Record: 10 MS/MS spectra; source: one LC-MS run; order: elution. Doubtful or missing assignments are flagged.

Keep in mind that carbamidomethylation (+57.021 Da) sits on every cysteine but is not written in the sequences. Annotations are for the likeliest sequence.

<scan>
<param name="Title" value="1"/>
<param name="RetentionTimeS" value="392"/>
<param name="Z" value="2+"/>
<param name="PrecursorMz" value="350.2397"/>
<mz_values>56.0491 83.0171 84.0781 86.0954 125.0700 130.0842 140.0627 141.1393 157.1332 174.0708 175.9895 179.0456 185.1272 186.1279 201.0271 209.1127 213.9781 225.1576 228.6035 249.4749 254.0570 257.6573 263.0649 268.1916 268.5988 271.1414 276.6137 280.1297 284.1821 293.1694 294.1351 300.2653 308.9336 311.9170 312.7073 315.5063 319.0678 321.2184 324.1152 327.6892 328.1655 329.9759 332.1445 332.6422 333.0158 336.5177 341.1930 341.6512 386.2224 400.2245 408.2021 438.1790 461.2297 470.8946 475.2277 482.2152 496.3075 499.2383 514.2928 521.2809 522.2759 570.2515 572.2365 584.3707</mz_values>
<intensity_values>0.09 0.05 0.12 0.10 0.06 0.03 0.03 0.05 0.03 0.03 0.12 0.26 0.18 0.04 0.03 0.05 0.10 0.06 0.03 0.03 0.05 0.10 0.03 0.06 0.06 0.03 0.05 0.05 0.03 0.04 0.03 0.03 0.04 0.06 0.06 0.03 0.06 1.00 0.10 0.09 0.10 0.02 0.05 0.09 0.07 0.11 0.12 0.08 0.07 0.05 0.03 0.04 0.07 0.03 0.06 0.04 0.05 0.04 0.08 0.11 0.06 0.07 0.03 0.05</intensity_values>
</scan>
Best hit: not identified

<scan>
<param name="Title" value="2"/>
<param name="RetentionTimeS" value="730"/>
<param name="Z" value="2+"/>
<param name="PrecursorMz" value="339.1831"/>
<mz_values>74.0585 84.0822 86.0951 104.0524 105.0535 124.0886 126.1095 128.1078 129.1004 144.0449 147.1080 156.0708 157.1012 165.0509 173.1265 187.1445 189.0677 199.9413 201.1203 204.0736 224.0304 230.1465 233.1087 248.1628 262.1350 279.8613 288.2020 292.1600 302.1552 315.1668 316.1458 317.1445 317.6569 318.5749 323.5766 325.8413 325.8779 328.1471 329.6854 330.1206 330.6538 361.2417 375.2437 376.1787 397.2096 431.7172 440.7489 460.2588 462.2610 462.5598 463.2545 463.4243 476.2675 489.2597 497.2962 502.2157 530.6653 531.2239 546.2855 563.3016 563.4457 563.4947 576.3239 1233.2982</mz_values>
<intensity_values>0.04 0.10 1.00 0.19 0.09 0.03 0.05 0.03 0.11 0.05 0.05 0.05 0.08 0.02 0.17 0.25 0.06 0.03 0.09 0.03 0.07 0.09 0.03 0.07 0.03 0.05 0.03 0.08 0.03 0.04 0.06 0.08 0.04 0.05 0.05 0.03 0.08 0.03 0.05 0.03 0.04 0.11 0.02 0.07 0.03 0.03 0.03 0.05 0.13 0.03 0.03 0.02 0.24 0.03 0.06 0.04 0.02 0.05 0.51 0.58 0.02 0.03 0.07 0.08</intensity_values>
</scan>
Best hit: unknown

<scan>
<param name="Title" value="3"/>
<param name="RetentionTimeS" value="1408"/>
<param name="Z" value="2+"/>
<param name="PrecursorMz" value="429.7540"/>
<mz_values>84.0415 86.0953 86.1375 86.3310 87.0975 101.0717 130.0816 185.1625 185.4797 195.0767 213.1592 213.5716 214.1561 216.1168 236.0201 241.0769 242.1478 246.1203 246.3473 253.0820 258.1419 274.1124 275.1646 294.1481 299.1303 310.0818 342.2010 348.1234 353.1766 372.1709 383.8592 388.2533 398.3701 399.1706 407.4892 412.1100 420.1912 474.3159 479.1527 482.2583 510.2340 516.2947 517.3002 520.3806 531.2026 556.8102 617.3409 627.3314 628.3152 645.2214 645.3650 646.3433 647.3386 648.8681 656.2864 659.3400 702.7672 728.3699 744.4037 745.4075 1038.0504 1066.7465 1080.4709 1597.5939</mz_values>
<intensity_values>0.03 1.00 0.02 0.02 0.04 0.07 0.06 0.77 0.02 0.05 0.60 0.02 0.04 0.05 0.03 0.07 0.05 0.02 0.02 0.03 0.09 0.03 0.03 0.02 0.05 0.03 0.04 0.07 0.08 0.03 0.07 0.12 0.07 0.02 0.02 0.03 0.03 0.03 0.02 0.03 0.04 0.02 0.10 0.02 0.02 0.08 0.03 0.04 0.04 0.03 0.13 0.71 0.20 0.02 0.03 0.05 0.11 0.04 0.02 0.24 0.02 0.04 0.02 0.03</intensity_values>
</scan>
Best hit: no reliable match

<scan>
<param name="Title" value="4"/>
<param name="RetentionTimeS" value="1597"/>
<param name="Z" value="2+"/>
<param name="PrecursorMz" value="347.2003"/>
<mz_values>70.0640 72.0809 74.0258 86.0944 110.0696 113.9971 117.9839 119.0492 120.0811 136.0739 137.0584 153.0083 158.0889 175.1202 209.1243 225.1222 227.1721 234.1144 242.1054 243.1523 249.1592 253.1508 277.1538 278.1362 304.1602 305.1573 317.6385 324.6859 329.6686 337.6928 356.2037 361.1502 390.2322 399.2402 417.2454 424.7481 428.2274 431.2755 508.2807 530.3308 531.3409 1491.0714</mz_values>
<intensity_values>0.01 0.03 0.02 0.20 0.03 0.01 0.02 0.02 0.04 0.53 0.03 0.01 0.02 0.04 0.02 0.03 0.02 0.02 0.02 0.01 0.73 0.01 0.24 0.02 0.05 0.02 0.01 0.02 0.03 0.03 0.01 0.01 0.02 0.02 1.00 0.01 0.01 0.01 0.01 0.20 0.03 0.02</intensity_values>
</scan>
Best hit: no confident match

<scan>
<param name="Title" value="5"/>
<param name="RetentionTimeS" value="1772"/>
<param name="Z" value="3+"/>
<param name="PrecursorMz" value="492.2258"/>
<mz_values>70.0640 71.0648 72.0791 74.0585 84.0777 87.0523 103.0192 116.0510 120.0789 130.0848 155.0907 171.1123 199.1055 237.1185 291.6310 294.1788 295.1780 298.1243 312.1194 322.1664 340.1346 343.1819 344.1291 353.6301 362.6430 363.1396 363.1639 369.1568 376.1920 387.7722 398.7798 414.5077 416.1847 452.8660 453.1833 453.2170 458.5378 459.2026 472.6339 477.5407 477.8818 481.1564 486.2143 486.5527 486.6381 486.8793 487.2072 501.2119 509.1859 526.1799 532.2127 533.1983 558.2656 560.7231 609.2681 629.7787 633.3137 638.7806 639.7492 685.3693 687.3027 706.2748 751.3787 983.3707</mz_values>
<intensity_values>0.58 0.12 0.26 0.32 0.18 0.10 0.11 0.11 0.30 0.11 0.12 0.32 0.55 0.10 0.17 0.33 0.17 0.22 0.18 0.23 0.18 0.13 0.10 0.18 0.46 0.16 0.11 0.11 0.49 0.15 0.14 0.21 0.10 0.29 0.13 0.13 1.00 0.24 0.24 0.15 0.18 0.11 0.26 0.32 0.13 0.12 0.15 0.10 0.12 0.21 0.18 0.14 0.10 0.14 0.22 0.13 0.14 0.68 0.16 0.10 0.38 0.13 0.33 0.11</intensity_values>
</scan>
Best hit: no peptide assigned

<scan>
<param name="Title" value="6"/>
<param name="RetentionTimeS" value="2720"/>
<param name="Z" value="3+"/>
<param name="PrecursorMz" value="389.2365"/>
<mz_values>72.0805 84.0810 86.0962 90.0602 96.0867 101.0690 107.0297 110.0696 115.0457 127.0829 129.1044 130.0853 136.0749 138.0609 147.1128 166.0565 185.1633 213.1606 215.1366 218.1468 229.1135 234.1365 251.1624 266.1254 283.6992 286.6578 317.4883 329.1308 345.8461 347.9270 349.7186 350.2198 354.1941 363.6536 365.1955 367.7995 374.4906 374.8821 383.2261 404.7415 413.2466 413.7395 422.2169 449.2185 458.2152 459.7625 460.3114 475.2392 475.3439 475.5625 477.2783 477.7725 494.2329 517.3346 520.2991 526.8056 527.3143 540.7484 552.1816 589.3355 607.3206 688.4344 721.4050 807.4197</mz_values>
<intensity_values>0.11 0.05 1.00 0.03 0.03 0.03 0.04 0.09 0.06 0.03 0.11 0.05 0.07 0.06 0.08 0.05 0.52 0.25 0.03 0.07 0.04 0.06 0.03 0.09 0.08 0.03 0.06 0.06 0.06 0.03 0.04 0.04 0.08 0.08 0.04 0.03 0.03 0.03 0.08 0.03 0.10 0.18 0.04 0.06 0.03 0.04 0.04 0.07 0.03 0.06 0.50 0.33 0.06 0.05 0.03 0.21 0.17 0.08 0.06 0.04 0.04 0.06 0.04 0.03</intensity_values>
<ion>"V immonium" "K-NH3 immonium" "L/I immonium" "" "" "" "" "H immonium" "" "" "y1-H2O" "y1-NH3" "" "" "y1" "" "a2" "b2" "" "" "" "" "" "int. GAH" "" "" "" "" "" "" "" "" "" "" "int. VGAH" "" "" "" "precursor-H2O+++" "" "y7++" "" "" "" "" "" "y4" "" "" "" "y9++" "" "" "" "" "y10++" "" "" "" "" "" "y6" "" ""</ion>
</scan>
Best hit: LVGAHVELISK
Estimated confidence: 70%
Alternative assignments: none in contention

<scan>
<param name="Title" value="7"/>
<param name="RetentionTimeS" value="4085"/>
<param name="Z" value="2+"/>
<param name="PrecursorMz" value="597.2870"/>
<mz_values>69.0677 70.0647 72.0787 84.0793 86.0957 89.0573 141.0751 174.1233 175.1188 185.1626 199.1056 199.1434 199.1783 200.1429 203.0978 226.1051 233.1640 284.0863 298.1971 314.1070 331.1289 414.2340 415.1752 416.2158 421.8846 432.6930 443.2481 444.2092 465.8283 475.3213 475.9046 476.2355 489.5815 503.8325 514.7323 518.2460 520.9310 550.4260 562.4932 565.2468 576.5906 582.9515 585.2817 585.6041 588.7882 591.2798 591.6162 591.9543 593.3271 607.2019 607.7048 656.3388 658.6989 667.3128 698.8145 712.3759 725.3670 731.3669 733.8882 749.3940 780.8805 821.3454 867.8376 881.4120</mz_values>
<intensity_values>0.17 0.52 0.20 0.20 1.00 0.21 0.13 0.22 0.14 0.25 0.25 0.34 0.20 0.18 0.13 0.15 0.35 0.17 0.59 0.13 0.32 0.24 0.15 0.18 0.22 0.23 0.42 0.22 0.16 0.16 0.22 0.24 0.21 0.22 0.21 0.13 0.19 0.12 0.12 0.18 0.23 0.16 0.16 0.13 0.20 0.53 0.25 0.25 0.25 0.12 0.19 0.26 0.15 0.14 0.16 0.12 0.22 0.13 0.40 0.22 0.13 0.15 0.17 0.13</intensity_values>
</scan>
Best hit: no peptide assigned

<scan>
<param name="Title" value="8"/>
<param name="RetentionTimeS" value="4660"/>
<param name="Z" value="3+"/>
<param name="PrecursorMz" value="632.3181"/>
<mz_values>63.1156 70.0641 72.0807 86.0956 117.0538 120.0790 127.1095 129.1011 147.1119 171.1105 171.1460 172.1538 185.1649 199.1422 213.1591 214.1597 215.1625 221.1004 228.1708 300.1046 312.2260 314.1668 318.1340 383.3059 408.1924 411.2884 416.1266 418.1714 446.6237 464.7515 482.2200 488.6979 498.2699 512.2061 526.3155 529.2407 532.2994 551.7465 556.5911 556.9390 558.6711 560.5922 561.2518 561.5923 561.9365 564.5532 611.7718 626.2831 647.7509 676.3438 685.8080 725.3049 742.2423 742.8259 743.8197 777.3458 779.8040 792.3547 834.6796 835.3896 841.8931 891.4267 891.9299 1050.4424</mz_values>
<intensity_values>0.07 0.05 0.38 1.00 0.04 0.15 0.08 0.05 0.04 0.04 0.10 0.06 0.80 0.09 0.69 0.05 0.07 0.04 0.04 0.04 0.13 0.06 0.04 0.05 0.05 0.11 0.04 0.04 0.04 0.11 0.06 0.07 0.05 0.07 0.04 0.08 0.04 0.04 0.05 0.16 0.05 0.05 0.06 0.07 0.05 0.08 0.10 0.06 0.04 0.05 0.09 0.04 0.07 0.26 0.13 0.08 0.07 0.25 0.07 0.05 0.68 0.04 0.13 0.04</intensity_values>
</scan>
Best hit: no confident match

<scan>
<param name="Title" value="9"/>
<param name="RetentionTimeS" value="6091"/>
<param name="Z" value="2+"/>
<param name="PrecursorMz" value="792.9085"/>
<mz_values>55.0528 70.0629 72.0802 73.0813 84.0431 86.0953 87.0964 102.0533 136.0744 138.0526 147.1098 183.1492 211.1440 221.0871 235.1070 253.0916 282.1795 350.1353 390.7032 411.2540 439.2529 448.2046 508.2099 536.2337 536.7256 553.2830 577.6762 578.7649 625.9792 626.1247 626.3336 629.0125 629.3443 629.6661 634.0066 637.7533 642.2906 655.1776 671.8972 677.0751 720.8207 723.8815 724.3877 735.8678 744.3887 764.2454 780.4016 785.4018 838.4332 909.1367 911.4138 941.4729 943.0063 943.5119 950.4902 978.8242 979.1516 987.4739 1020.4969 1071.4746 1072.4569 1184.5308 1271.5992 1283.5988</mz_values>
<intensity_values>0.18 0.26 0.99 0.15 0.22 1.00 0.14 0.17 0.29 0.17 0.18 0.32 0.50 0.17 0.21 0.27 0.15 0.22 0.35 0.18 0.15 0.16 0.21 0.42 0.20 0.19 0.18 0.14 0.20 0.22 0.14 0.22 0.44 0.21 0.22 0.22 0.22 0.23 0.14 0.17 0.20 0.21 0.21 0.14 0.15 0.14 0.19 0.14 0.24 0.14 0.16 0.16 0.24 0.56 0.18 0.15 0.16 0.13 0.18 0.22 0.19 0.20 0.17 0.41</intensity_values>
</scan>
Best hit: no reliable match

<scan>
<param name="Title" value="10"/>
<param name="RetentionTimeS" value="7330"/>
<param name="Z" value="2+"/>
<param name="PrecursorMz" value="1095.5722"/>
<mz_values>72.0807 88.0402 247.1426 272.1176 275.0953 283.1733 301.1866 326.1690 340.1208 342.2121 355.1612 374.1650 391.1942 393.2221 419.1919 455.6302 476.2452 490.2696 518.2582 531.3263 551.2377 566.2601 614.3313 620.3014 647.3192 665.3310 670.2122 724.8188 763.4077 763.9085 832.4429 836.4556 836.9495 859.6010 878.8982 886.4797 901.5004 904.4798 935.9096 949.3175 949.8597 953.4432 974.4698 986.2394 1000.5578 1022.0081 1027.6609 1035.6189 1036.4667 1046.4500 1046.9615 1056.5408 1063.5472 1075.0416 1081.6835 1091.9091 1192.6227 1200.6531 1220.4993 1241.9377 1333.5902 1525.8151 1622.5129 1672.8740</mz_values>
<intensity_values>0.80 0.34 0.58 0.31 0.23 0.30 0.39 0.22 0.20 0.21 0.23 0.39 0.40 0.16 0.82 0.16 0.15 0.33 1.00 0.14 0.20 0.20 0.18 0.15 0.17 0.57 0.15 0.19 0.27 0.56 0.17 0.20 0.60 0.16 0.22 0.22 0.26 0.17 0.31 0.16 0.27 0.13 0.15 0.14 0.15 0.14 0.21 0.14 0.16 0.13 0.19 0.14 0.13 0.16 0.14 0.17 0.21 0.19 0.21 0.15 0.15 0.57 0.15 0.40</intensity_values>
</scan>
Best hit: unassigned

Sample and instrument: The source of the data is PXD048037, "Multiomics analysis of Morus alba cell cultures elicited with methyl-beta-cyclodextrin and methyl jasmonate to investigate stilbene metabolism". Sampled organism(s): Morus alba. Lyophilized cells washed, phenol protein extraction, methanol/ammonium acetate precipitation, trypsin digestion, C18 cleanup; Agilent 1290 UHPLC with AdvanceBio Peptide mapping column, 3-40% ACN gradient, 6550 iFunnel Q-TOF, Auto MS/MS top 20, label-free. Sample details: material: suspension culture cells; extract: total protein, phenol extraction, tryptic digest. Enzyme: trypsin. Tandem mass spectra were obtained on 6550 iFunnel Q-TOF LC/MS by means of CID fragmentation.